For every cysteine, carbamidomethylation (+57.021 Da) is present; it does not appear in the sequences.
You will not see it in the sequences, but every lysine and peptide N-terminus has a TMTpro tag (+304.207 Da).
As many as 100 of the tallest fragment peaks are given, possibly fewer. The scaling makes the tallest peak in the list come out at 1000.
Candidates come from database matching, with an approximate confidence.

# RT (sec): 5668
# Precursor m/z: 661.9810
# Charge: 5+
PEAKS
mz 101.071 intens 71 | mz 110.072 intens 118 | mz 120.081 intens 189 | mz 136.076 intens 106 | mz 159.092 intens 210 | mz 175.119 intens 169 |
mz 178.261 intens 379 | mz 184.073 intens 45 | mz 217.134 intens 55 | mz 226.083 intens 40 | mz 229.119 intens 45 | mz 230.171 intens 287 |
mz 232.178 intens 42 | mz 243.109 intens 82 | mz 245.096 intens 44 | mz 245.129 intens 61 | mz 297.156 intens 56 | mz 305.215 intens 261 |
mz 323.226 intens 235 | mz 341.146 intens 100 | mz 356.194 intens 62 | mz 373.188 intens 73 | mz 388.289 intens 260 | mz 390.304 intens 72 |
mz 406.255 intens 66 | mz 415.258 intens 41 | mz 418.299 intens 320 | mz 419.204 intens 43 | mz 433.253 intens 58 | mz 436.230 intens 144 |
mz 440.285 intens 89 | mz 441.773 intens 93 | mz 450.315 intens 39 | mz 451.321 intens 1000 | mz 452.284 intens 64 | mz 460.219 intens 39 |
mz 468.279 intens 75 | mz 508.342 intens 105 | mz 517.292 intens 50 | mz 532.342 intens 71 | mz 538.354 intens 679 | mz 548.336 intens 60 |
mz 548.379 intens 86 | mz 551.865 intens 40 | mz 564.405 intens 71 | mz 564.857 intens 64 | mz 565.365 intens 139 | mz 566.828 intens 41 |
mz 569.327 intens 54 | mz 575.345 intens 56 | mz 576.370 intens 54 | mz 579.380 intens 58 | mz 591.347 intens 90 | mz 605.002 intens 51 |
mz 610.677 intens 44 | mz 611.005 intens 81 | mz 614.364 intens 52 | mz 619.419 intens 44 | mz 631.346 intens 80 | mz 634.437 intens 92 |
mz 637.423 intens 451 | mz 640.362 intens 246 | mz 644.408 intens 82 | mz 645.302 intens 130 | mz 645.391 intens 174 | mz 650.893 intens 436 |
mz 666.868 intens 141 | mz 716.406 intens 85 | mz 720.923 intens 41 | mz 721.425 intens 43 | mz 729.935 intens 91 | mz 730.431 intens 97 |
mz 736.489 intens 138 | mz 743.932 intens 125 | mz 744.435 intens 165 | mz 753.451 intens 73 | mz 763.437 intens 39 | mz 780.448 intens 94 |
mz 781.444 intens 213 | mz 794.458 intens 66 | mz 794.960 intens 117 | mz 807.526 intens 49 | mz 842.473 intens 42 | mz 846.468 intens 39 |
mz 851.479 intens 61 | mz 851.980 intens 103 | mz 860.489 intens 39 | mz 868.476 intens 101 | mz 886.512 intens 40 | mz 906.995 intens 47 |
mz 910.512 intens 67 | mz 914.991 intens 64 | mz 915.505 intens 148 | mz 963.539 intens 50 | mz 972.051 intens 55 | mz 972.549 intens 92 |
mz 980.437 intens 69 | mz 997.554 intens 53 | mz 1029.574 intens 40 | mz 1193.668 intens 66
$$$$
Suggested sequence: YTALDKWTNQLNSLNQAVVSK
Probability: 99%
Close rivals: n/a
PTMs: only the fixed ones
Formula: C130[13C]21H244N32[15N]6O43
Monoisotopic mass: 3304.8601 Da
Explained intensity: 47%
Backbone bonds with an ion: 16 of 20
Source protein: COP9 signalosome complex subunit 2 (Cops2, P61202)
Residues: 421-441
Neutral mass: 3304.869 Da
Fragment assignments: 101.071 (immonium Q); 136.076 (immonium Y); 159.092 (immonium W); 305.215 (cleaved tag); 356.194 (NQL internal); 440.285 (a1); 451.321 (y1); 468.279 (b1); 538.354 (y2); 569.327 (b2); 619.419 (y3-H2O); 637.423 (y3); 640.362 (b3); 650.893 (b6²⁺); 729.935 (y11-H2O²⁺); 730.431 (y11-NH3²⁺); 736.489 (y4); 743.932 (b7²⁺); 744.435 (b7²⁺ 13C); 753.451 (b4); 794.458 (b8²⁺); 794.960 (b8²⁺ 13C); 807.526 (y5); 842.473 (b9-H2O²⁺); 851.479 (b9²⁺); 851.980 (b9²⁺ 13C); 868.476 (b5); 906.995 (b10-NH3²⁺); 910.512 (y14²⁺); 915.505 (b10²⁺); 963.539 (b11-NH3²⁺); 972.051 (b11²⁺); 972.549 (b11²⁺ 13C)

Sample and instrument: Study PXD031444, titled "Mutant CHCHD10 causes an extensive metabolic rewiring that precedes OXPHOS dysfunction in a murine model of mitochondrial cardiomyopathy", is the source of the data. Sample species: Mus musculus. Sample details: material: heart. Proteins were subjected to digestion with trypsin. MS instrument: Orbitrap Fusion Lumos | fragmentation: HCD.